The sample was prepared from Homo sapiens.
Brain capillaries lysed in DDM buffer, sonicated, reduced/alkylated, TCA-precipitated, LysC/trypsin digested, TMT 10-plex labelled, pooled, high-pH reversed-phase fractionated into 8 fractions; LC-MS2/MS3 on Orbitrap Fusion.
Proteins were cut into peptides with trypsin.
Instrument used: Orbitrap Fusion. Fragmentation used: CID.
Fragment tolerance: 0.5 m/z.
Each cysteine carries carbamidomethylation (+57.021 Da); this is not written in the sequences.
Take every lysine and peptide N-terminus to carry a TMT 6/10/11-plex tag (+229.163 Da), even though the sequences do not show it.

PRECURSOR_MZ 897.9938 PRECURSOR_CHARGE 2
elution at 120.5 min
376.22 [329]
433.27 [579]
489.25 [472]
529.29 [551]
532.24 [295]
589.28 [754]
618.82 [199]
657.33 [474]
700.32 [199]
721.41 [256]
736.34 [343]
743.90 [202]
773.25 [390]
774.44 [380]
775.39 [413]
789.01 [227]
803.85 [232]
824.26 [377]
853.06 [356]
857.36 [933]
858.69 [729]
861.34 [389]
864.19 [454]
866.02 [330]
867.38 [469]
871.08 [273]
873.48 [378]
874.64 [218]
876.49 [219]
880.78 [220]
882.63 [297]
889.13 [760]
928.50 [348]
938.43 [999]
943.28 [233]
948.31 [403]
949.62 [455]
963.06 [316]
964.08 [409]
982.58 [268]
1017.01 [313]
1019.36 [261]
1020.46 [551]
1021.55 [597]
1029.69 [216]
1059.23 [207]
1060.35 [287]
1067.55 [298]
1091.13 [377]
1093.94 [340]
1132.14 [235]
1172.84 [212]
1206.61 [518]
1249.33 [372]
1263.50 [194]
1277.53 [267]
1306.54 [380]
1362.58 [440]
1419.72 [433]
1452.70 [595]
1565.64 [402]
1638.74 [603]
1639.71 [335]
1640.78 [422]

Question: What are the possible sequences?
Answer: IGEQAEAMFGVGK
Confidence: 0.99
Next best: none

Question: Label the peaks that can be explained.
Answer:
ion	m/z
y1	376.22
y2	433.27
b3	529.29
y3	532.24
y4	589.28
b4	657.33
a5	700.32
y5	736.34
b6	857.36
y6	867.38
prec-H2O^2+	889.13
b7	928.50
y7	938.43
y8	1067.55
b9	1206.61
b10	1263.50
b11	1362.58
b12	1419.72
y12	1452.70